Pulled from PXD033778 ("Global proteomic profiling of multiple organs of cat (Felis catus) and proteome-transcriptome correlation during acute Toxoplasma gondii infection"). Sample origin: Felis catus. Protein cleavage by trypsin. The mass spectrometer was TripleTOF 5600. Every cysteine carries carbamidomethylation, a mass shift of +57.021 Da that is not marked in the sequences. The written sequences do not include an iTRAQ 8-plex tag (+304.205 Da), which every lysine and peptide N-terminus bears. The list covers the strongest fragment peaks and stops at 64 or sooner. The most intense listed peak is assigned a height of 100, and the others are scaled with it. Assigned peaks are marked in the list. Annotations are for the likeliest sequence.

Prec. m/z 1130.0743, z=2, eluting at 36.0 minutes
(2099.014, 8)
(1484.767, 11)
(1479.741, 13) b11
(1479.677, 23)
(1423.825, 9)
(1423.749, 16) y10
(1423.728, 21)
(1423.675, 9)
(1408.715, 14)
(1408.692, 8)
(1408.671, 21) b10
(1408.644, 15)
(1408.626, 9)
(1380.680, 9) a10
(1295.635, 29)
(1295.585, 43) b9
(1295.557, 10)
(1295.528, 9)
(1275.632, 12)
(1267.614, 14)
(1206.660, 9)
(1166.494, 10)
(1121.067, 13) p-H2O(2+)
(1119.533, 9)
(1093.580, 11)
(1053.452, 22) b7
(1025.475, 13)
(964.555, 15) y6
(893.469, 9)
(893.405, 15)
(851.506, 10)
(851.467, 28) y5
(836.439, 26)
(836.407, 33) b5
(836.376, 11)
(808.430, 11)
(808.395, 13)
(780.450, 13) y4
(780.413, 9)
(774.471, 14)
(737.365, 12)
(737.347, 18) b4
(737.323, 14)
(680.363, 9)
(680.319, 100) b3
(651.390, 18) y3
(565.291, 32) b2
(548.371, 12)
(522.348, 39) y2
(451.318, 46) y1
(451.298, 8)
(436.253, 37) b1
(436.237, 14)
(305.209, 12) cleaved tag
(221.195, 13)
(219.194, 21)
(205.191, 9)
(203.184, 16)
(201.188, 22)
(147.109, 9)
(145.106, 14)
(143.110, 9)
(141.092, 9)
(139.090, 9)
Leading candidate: MEDGVGCLEIAEEAK
Reliability: 99%
PTMs: only the fixed ones
Elemental formula: C81[13C]14H159N23[15N]2O33S2
Monoisotopic mass: 2258.1384 Da
Explained intensity: 48%
Bonds covered: 12 of 14
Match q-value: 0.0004
Order not fixed by the main ion series: G6-C7, L8-E9